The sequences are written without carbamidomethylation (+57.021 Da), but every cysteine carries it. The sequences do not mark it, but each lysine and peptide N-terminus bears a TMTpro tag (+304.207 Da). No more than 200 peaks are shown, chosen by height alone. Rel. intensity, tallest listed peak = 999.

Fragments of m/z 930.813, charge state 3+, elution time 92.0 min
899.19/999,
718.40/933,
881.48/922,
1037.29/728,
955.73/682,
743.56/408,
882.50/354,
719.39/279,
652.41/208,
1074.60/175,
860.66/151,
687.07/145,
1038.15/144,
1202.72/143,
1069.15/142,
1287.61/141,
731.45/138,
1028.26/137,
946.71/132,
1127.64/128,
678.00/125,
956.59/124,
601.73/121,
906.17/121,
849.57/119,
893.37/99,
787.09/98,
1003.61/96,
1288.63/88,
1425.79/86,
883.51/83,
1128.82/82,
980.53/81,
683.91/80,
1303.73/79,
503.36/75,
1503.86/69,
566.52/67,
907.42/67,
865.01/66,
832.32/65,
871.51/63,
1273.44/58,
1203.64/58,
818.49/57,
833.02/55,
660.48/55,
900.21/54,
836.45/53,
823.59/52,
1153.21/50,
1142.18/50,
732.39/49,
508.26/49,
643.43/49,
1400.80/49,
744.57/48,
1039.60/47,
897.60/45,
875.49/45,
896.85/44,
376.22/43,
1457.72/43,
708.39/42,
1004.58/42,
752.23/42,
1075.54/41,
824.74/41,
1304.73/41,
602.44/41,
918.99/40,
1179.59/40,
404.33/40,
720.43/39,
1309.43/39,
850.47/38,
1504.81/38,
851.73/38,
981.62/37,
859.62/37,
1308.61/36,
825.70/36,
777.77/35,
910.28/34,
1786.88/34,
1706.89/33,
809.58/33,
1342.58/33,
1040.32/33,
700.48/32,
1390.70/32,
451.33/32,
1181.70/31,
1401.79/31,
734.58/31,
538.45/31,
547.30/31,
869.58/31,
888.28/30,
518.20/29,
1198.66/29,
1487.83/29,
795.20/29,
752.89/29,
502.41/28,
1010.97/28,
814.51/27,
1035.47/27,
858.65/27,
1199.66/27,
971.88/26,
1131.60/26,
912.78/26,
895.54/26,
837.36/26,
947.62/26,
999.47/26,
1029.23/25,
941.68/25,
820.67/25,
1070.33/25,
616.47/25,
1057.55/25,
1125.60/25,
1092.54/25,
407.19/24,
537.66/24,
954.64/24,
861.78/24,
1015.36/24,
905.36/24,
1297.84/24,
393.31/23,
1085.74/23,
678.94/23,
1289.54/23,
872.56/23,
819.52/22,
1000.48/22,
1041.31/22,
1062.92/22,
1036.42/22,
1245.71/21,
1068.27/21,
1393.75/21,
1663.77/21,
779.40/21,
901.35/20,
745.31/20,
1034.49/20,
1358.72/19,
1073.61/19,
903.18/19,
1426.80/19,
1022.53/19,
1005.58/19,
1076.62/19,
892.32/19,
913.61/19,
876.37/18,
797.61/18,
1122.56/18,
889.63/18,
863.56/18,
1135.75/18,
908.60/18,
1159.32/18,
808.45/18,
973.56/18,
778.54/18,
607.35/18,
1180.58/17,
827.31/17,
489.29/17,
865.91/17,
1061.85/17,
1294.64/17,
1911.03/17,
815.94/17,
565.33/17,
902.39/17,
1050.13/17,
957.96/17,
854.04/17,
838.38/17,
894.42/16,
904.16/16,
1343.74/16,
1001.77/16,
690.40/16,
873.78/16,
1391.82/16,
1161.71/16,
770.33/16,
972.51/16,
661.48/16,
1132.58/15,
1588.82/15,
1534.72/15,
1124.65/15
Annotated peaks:
y3	393.31
y4	508.26
y6	718.40
y7	881.48
y8	980.53
y9	1127.64
y10	1287.61
y11	1400.80
y12	1487.83
y13	1588.82
y23(2+)	1179.59
b3	547.30
b4	660.48
b5	731.45
b6	818.49
b7	875.49
b9	1003.61
b10	1074.60
b11	1131.60
b12	1202.72
b12(2+)	601.73
b13	1303.73
b13(2+)	652.41
b14	1390.70
b15	1503.86
b16	1663.77
b17(2+)	906.17
b18(2+)	955.73
b19(2+)	1037.29
b14-H2O(2+)	687.07
b15-H2O(2+)	743.56
b18-H2O(2+)	946.71
b19-H2O(2+)	1028.26
b4 M+1	661.48
y6 M+1	719.39
b5 M+1	732.39
b6 M+1	819.52
b7 M+1	876.37
y7 M+1	882.50
y8 M+1	981.62
b9 M+1	1004.58
b10 M+1	1075.54
y9 M+1	1128.82
b11 M+1	1132.58
b12 M+1	1203.64
y10 M+1	1288.63
b13 M+1	1304.73
b14 M+1	1391.82
y11 M+1	1401.79
b15 M+1	1504.81
Peptide matches:
#1 AGNLASGGAAGATSLCFVYPLDFAR - secure
PTMs: only the fixed ones | Calculated mass: 2789.4131 Da | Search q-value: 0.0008 | Precursor neutral mass: 2789.417 Da | Peptide ends: one end was not made by the enzyme | Order not shown by the fragments: A1-G2, G8-A9, P20-L21, F23-R25

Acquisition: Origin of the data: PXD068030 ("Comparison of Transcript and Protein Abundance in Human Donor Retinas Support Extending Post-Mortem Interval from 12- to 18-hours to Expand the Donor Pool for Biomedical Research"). The origin of the sample is Homo sapiens. Conditions of this sample: material: retina (macular punch inferior to fovea); mixed in multiplex: post-mortem interval 12 h and 18 h, 7 donors; fraction: high pH fraction 30% acetonitrile. Protein digestion was performed with trypsin. Spectra from Orbitrap Eclipse, fragmentation method CID. Fragment m/z values are accurate only to about 0.5.